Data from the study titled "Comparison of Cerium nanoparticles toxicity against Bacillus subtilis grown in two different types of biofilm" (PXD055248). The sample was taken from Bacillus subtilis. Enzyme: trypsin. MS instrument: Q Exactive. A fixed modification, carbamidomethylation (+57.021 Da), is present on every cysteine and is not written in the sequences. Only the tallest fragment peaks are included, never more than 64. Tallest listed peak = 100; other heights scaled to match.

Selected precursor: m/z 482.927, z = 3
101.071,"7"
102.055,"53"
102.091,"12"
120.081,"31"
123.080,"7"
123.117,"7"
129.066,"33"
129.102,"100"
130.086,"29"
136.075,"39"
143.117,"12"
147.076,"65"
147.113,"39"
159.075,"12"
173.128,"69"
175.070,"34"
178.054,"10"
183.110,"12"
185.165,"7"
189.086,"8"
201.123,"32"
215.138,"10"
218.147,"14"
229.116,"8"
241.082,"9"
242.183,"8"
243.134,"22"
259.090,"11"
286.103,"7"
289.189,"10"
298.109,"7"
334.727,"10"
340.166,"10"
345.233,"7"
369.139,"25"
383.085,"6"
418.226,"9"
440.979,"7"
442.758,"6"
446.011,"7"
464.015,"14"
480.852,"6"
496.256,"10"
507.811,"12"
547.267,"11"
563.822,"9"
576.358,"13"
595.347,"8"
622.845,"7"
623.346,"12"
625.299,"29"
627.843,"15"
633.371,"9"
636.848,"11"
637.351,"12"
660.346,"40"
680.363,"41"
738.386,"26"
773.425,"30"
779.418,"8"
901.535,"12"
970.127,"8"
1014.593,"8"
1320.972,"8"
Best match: SSEEIKILEEAAK - 0.99
PTMs: none
Formula: C62H107N15O24
Calculated mass: 1445.7613 Da
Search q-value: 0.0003
Source protein: Uncharacterized peptidase YqhT (yqhT, P54518)
Protein's organism: Bacillus subtilis
Residues whose order the peaks leave open: none
Assignments: 102.055 -> imm(E); 129.102 -> y1-H2O; 130.086 -> y1-NH3; 147.076 -> a2; 147.113 -> y1; 175.070 -> b2; 201.123 -> y2-NH3; 218.147 -> y2; 286.103 -> b3-H2O; 289.189 -> y3; 418.226 -> y4; 442.758 -> y8-NH3^2; 507.811 -> y9^2; 547.267 -> y5; 563.822 -> y10-NH3^2; 627.843 -> y11-H2O^2; 636.848 -> y11^2; 637.351 -> y11^2 M+1; 660.346 -> y6; 680.363 -> y12^2; 773.425 -> y7; 901.535 -> y8; 1014.593 -> y9